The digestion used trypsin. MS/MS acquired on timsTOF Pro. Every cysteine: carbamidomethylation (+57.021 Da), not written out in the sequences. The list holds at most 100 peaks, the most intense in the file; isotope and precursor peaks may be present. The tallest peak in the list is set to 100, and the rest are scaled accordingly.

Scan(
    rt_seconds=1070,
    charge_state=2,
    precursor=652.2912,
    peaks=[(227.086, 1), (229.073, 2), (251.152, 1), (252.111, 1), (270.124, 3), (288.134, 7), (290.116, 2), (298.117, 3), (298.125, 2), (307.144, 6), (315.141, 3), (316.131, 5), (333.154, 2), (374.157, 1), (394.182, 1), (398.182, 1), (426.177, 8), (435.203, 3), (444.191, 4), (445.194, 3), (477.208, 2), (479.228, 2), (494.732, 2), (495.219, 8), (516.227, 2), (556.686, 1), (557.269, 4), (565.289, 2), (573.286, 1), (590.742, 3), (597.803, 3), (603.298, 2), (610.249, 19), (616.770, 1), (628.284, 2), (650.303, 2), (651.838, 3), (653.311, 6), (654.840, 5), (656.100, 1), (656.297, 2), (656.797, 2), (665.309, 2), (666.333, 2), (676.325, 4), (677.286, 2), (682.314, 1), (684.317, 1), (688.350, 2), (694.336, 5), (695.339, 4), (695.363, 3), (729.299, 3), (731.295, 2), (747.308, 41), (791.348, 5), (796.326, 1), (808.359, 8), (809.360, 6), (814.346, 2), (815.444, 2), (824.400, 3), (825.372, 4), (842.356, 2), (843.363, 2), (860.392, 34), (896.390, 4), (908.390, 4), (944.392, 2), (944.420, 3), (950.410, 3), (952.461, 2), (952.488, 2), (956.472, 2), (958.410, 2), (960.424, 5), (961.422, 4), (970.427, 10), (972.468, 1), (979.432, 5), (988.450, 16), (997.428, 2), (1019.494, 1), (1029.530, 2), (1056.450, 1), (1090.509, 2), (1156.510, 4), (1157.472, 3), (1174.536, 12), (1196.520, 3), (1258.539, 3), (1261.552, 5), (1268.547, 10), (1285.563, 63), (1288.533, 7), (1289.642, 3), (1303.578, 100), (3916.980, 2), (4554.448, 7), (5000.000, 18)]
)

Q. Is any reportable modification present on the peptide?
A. No.

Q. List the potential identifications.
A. {"EWQLHDSTCK": "99%"}

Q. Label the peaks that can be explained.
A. a2 (288.13) | y2-NH3 (290.12) | b2-H2O (298.12) | y2 (307.14) | b2 (316.13) | y6^2 (374.16) | b3-H2O (426.18) | b3 (444.19) | y4-H2O (477.21) | y8^2 (494.73) | y4 (495.22) | b4 (557.27) | int(WQLH) (565.29) | y5 (610.25) | a5 (666.33) | b5-H2O (676.33) | b5 (694.34) | b5+i (695.34) | y6-H2O (729.30) | y6 (747.31) | b6-H2O (791.35) | y7-NH3 (843.36) | y7 (860.39) | b7 (896.39) | y8-H2O (970.43) | b8-H2O (979.43) | y8 (988.45) | b8 (997.43) | y9-H2O (1156.51) | b9 (1157.47) | y9 (1174.54) | parent (1303.58)

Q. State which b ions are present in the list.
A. b2, b3, b4, b5, b7, b8 and b9.

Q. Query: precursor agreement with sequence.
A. The calculated value is m/z 652.2904, and the resulting error is +1.2 ppm.

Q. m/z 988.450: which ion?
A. That peak, m/z 988.450, is y8: the last 8 residues (QLHDSTCK), charge 1+.

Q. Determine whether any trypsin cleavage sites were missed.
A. Missed cleavages: none.